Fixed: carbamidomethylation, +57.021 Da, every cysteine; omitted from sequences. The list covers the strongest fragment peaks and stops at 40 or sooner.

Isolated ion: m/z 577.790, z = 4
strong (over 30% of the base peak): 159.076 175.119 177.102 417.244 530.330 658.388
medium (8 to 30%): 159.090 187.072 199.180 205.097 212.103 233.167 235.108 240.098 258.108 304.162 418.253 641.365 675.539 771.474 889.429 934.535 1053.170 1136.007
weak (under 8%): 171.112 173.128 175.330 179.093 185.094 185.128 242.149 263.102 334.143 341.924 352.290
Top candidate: GFFDPNTHENLTYLQLLER picked at isotope +1, 0.70 or GFFDPNTHEN(deam)LTYLQLLER, 0.10 or GFFDPN(deam)THENLTYLQLLER, 0.10
Fragment assignments, assuming the first: y1 175.12 | a2 177.10 | b2 205.10 | internal PN 212.10 | internal FD-CO 235.11 | internal LQ 242.15 | internal FD 263.10 | y2 304.16 | y3 417.24 | y4 530.33 | y5-NH3 641.37 | y5 658.39 | y6 771.47 | y7 934.54

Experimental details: This sample is of Homo sapiens origin. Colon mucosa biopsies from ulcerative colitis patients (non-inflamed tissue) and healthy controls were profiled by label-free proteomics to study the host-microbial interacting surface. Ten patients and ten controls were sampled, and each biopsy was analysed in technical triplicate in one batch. The sample: material: colon mucosa biopsy (sigmoid); clinical group: healthy control; method: nanoLC C18, Q Exactive Plus, positive DDA, label-free. Digest: trypsin. Fragmentation was carried out by HCD.